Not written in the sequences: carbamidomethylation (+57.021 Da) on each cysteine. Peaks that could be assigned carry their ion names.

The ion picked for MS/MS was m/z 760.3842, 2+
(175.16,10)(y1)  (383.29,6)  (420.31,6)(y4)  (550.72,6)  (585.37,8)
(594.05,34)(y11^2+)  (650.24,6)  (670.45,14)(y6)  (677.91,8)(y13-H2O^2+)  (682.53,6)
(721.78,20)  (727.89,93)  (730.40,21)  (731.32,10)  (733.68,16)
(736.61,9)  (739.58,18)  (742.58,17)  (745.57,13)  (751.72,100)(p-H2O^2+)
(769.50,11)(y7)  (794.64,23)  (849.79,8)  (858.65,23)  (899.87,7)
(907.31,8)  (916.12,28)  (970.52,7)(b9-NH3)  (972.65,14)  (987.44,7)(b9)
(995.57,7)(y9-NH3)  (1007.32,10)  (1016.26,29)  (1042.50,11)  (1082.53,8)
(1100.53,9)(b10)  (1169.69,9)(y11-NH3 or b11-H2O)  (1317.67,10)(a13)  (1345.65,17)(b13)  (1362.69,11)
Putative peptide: FGESSSRVHLSSAR - 90%
Molecular formula: C63H102N22O22
Theoretical neutral mass: 1518.7539 Da
Error: -0.0 ppm
Explained intensity: 37%
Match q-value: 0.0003
Protein match: Neurofilament light polypeptide (NEFL, A0ABM5EP57)
Location: 17-30
Taxon: Pogona vitticeps
Neutral mass: 1518.754 Da
Order not shown by the fragments: F1-E3, S4-R7, S11-A13

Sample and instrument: Species: Pogona vitticeps. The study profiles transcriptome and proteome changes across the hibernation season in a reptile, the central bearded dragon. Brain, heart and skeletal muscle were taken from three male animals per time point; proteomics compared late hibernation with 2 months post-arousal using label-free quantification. Proteins were cut into peptides with trypsin. Spectra were acquired on Orbitrap Fusion Lumos. Fragment masses are of low resolution, good to about 0.5 m/z.